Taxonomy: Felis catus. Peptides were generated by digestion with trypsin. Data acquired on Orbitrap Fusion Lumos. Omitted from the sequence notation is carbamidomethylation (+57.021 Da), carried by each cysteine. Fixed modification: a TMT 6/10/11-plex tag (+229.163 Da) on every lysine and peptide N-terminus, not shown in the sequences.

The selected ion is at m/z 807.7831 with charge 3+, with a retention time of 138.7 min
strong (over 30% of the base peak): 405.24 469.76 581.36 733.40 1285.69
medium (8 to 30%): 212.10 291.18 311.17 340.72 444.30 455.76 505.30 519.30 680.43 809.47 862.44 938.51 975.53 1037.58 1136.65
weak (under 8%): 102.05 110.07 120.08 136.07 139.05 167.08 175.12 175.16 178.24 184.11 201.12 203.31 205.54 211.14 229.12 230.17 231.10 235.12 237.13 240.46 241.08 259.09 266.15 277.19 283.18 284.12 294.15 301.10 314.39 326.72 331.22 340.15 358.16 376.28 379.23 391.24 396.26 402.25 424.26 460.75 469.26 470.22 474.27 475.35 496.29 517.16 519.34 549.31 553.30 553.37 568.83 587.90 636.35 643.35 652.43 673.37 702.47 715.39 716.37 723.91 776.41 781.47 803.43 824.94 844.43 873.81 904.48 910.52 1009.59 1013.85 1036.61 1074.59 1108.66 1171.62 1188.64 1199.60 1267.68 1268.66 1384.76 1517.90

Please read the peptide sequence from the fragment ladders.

The precursor m/z of 807.7831 at charge 3+ translates to a neutral mass of 2420.327 Da.

The y ladder begins at 19.018 (water plus a proton) and is read from the C-terminus:
y1 175.12: +156.10 = R
y(n) 402.25: +227.13 = maybe A + R, or L/I + N, or Q + V; order not shown
y(n) 549.31: +147.06 = F
y(n) 636.35: +87.04 = S
y(n) 733.40: +97.05 = P
y(n) 862.44: +129.04 = E
y(n) 975.53: +113.09 = L/I
y(n) 1074.59: +99.06 = V
y(n) 1188.64: +114.05 = N
y(n) 1285.69: +97.05 = P
y(n) 1384.76: +99.07 = V
From the end of the y ladder to the whole peptide (MH+): 1036.57 = unidentified residues

b ions, from the N-terminus, starting at a proton (1.007):
b1 331.22: +330.21 = T with the terminal +229.16
b2 444.30: +113.08 = L/I
b3 581.36: +137.06 = H
b4 680.43: +99.07 = V
b5 809.47: +129.04 = E
b6 938.51: +129.04 = E
b7 1037.58: +99.07 = V
b8 1136.65: +99.07 = V

What the steps support is TLHVEEVVPNVLEPSF<227.13>R; they leave the rest open. Each L may be isoleucine.

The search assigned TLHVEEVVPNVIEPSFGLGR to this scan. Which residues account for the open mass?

227.13 Da is GLG, whose residues add up to 227.127.
Whole peptide: calculated 2420.327 Da, measured 2420.327.

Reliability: 0.99
Interpreted peaks:
E immonium	102.05
H immonium	110.07
F immonium	120.08
y1	175.12
PN-CO internal	184.11
VE-CO internal	201.12
PN internal	212.10
VE internal	229.12
whole tag	230.17
EE-CO internal	231.10
HV internal	237.13
EE-H2O internal	241.08
EE internal	259.09
b3^2+	291.18
VPN internal	311.17
b1	331.22
VEE-H2O internal	340.15
b4^2+	340.72
VEE internal	358.16
y4	402.25
b5^2+	405.24
PNVI internal	424.26
b2	444.30
b6-H2O^2+	460.75
b6^2+	469.76
b7^2+	519.30
y5	549.31
PNVIE internal	553.30
a3	553.37
b8^2+	568.83
b3	581.36
y6	636.35
y12^2+	643.35
a4	652.43
b4	680.43
y7-H2O	715.39
y7-NH3	716.37
b11^2+	723.91
y7	733.40
a5	781.47
b5	809.47
y8-H2O	844.43
y8	862.44
a6	910.52
b6	938.51
y9	975.53
a7	1009.59
b7	1037.58
y10	1074.59
b8	1136.65
y11-NH3	1171.62
y11	1188.64
y12-H2O	1267.68
y12-NH3	1268.66
y12	1285.69
y13	1384.76